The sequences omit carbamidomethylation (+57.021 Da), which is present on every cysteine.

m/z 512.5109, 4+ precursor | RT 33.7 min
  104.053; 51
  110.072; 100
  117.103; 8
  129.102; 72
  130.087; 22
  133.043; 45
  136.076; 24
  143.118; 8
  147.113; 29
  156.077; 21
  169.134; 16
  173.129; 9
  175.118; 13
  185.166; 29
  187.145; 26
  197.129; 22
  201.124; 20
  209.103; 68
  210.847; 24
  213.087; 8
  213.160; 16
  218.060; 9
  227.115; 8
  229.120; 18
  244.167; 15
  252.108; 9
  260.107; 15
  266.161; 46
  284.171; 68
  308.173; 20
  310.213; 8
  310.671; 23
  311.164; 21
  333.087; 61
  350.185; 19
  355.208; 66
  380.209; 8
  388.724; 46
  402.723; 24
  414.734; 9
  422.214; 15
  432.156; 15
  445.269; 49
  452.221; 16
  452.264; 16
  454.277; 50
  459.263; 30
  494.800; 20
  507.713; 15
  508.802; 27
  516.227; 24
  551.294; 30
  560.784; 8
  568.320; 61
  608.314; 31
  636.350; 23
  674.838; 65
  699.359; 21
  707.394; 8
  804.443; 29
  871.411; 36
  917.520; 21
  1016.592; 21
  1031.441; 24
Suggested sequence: LDNHKPVIVCGDMNVAHK
Assignment confidence: near certain
Elemental formula: C87H143N27O26S2
Calculated mass: 2046.0139 Da
Mass error: +0.3 ppm
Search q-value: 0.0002
Protein match: Exodeoxyribonuclease (exoA, Q18BK4)
Protein positions: 133-150
Protein's organism: Clostridioides difficile
Precursor neutral mass: 2046.014 Da
Order taken from the database: L1-D2, N3-K5, P6-V7, G11-D12
Annotation:
H immonium 110.072
y1-H2O 129.102
y2 284.171
internal AH 209.103
y3 355.208
b12^2 674.838
y5 568.320
internal CGD 333.087
M immonium 104.053
y4 454.277
y2-H2O 266.161
C(cam) immonium 133.043
y8 871.411
b5 608.314
y5-NH3 551.294
b8^2 459.263
y1 147.113
internal VI-CO 185.166
b7 804.443
b9^2 508.802
y9 1031.441
b7^2 402.723
y9^2 516.227
internal PV 197.129
y1-NH3 130.087
b9 1016.592
y6 699.359
b8 917.520
a2 201.124
internal VAH 308.173
y6^2 350.185
b2 229.120
internal VI 213.160
internal PV-CO 169.134
internal NVAH 422.214
internal VCGD 432.156
internal VC 260.107
y9-NH3^2 507.713
internal CG 218.060
internal NH 252.108
internal PVI 310.213

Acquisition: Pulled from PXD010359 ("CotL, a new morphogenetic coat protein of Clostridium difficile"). organism=Clostridioides difficile 630. Sample details: strain: 630; material: spores; extract: total spore proteins, urea 8 M. Cleaved with trypsin. For these measurements the instrument was Q Exactive HF and fragmentation was done by HCD.